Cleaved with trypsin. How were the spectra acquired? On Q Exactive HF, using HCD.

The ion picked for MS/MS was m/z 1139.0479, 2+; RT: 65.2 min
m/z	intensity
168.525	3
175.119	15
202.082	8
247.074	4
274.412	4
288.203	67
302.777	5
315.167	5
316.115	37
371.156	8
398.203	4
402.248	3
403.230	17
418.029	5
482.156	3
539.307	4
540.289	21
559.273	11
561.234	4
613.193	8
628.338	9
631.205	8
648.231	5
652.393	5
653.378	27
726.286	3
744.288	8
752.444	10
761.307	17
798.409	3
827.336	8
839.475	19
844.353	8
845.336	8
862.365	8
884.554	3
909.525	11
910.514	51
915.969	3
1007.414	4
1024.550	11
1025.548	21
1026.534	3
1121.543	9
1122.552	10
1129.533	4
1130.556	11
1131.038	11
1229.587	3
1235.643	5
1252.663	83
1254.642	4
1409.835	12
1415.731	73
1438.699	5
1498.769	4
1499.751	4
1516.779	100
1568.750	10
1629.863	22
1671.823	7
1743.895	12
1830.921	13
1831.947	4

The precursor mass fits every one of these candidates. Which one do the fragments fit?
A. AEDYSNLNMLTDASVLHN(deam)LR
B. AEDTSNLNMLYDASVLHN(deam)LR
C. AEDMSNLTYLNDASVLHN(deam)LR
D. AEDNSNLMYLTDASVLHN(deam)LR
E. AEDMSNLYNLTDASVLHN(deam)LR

Best fit: C
Count the b and y ions that match: 10 for A, 10 for B, 20 for C, 10 for D and 17 for E.

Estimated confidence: very high
Fragment assignments:
* 175.119 = y1
* 288.203 = y2
* 403.230 = y3
* 540.289 = y4
* 653.378 = y5
* 752.444 = y6
* 839.475 = y7
* 910.514 = y8
* 1025.548 = y9
* 1252.663 = y11
* 1415.731 = y12
* 1516.779 = y13
* 1629.863 = y14
* 1743.895 = y15
* 1830.921 = y16
* 915.969 = y16++
* 316.115 = b3
* 648.231 = b6
* 761.307 = b7
* 862.365 = b8
* 1122.552 = y10-NH3
* 1235.643 = y11-NH3
* 1498.769 = y13-H2O
* 1499.751 = y13-NH3
* 631.205 = b6-NH3
* 744.288 = b7-NH3
* 844.353 = b8-H2O
* 845.336 = b8-NH3
* 1007.414 = b9-H2O
* 202.082 = int(SN)
* 247.074 = int(DM)
* 315.167 = int(SNL)